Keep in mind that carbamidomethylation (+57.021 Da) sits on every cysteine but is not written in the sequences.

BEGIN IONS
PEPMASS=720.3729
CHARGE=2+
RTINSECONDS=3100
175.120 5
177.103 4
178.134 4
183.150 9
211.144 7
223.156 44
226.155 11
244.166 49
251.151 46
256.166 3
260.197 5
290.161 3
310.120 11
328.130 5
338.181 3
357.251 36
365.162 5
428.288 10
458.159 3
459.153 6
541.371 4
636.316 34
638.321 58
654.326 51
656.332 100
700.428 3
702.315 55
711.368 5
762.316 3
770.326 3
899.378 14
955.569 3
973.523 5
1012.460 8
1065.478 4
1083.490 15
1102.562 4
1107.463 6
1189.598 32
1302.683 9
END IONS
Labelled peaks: y2 +LK (260.197) | y3 +P (357.251) | y4 +A (428.288) | y5 +L (541.371) | y9 (973.523) | y10 +E (1102.562) | y11 +S (1189.598) | y12 +L (1302.683) | b2 +HL (251.151) | b3 +S (338.181) | b7 (770.326) | b8 +E (899.378) | b9 +L (1012.460) | b10 +A (1083.490) | b10-H2O (1065.478) | b12-H2O(2+) (638.321) | a2 (223.156) | parent-H2O(2+) (711.368) | internal-PL-CO (183.150) | internal-PL (211.144)
Peptide matches: {"HLSESSEELAPLK": 0.99}
Modified residues: none; Theoretical neutral mass: 1438.7304 Da; Precursor error: +0.6 ppm; Backbone bonds with an ion: 9 of 12; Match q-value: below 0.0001; Order taken from the database: S5-E7, L12-K13

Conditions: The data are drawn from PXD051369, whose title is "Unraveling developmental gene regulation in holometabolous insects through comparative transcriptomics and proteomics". This one is from Bombyx mori. The sample: material: whole animal; time: pupa, day 3 post-pupation; stage: pupa. Enzyme used for proteolysis: trypsin. Fragmentation was carried out by HCD, with Orbitrap Exploris 480 as the instrument.